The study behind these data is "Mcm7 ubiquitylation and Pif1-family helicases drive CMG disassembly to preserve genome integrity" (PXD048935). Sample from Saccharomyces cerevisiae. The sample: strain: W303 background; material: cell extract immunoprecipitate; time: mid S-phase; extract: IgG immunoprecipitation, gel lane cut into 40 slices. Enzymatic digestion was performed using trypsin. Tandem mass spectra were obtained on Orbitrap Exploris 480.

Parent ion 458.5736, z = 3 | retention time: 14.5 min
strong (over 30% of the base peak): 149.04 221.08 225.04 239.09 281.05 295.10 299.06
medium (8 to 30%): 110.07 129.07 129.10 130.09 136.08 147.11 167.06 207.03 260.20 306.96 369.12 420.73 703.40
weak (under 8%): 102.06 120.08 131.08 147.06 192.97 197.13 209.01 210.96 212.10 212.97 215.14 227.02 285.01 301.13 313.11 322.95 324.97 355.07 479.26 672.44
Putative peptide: EQLYHSQVELK
How sure: 0.90
Mods: none
Elemental formula: C61H96N16O20
Theoretical neutral mass: 1372.6987 Da
Precursor error: +0.2 ppm
Bond coverage: 4 of 10
Measured neutral mass: 1372.699 Da
Order taken from the database: E1-Y4, S6-E9
Interpreted peaks: a1 at 102.06, imm(H) at 110.07, y1-H2O at 129.10, y1-NH3 at 130.09, imm(Y) at 136.08, y1 at 147.11, y2 at 260.20, y7^2 at 420.73, y6 at 703.40